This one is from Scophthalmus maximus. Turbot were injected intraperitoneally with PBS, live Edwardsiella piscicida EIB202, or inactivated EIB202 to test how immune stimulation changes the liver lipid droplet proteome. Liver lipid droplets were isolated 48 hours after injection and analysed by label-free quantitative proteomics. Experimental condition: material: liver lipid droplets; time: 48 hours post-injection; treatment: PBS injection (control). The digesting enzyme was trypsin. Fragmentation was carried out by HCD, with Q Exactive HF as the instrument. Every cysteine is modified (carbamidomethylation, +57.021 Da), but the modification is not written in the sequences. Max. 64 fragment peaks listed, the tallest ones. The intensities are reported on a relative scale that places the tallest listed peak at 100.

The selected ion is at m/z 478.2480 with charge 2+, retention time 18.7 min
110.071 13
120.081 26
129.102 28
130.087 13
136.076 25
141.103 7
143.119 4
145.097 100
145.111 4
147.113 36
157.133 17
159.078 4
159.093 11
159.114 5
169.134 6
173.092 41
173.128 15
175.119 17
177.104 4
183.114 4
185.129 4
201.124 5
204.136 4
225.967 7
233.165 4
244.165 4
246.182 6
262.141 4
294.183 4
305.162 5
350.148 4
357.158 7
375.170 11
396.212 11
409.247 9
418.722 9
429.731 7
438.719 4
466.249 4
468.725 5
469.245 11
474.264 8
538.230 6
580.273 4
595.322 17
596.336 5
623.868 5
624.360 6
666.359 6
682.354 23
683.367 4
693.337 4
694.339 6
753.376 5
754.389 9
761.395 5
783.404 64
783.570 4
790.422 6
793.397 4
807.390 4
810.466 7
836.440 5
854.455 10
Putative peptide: TATSWYVK, probability 0.99
Matched intensity: 58% | Cleavages seen: 7 of 7
Annotation:
m/z 147.113: y1
m/z 246.182: y2
m/z 409.247: y3
m/z 595.322: y4
m/z 682.354: y5
m/z 783.404: y6
m/z 854.455: y7
m/z 173.092: b2
m/z 129.102: y1-H2O
m/z 130.087: y1-NH3
m/z 836.440: y7-H2O
m/z 418.722: y7-H2O++
m/z 145.097: a2
m/z 469.245: p-H2O++
m/z 350.148: int(WY)
m/z 538.230: int(TSWY)
m/z 136.076: Y immonium
m/z 159.093: W immonium